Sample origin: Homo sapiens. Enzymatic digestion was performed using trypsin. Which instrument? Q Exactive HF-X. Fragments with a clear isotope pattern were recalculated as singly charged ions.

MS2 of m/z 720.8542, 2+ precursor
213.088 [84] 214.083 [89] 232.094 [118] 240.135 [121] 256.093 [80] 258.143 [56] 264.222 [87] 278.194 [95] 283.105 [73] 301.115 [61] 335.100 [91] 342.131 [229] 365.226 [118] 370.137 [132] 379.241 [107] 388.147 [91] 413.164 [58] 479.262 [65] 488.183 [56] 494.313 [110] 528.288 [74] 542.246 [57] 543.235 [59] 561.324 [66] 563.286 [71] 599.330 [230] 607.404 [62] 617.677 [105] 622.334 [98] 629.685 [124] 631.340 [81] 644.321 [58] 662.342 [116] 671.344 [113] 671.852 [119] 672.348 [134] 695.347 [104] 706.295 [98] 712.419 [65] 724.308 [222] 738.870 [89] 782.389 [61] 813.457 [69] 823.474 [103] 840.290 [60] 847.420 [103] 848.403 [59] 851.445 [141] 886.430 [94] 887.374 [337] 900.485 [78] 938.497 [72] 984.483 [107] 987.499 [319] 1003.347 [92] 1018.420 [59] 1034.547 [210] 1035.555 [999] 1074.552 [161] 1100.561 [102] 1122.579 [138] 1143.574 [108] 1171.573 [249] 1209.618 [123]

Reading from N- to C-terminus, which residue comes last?
K, lysine.

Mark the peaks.
1035.56 is y(9) | 1122.58 is y(10) | 1209.62 is y(11) | 232.09 is b(3) | 494.31 is y(4) | 823.47 is y(7) | 388.15 is b(5)-H2O | 214.08 is b(3)-H2O | 264.22 is y(2) | 938.50 is y(8) | 607.40 is y(5) | 301.12 is b(4)-H2O | 542.25 is int PDSEI

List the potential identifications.
SGSSSPDSEITELK[Label:2H(4)]
Probability: 99%
Also possible: none

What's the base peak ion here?
The ion y(9) accounts for m/z 1035.555: the last 9 residues (PDSEITELK), charge 1+.

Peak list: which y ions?
y2, y4, y5, y7, y8, y9, y10 and y11.